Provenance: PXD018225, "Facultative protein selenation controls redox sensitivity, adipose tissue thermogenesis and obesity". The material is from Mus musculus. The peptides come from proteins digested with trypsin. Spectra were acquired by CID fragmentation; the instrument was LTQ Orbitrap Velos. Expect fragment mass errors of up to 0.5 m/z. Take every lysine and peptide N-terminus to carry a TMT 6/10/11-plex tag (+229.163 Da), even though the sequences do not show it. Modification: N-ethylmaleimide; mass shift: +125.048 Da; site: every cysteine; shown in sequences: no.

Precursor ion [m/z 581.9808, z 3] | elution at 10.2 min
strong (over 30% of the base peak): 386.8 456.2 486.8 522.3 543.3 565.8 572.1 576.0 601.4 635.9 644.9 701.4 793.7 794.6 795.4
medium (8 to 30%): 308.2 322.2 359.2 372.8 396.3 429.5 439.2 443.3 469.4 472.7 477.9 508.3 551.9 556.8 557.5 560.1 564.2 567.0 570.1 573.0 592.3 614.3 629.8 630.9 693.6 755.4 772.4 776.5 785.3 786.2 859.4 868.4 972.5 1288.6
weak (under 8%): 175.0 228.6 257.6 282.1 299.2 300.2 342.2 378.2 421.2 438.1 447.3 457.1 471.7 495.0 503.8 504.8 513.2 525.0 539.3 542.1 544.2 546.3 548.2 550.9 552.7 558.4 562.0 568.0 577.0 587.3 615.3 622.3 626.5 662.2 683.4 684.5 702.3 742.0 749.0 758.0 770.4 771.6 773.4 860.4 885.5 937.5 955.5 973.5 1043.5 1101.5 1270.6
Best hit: QREELSASASPPSR
Posterior probability: 99%
Precursor mass error: +5.2 ppm | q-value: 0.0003 | Measured neutral mass: 1742.921 Da | Residues the ladder does not order: Q1-R2, E4-L5, S6-A7
Assignments:
175.0  y1
228.6  y4++
257.6  b2++
322.2  b3++
359.2  y3
386.8  y8++ or b4++
439.2  y4-NH3
443.3  b5++
456.2  y4
457.1  y4 isotope
477.9  y10-H2O++ or b6-H2O++
486.8  y10++ or b6++
522.3  b7++
543.3  y5
544.2  y5 isotope
556.8  b8-H2O++
565.8  b8++
576.0  precursor-H2O+++
592.3  b9-H2O++
601.4  b9++
614.3  y6
635.9  b10-H2O++
644.9  b10++
693.6  b11++
701.4  y7
702.3  y7 isotope
742.0  b12++
755.4  b4-NH3 or y8-NH3
772.4  y8 or b4
776.5  b13-H2O++
785.3  b13++
859.4  y9
860.4  y9 isotope
868.4  b5-NH3
885.5  b5
972.5  y10 or b6
1043.5  b7
1101.5  y11
1288.6  b10